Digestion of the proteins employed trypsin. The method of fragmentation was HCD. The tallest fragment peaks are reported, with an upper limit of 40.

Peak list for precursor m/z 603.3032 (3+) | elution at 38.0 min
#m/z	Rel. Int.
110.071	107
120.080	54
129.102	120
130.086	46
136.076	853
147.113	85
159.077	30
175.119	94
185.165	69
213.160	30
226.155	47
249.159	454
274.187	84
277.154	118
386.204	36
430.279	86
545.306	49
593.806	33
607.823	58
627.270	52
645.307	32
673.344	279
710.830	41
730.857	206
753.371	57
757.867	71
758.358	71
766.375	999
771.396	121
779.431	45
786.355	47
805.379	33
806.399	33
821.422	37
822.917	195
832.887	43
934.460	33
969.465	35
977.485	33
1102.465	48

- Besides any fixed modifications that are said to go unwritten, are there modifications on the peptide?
  No modifications to list.

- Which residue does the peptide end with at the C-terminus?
  Residue: arginine (R).

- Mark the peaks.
    110.071 imm. H
  136.076 imm. Y
  175.119 y1
  249.159 a2
  277.154 b2
  430.279 y4
  545.306 y5
  607.823 y10++
  673.344 y11++
  730.857 y12++
  757.867 y13-NH3++
  766.375 y13++
  822.917 y14++

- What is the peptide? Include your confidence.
  YLADMNYVHRDLAAR
Confidence in the match: near certain, 99%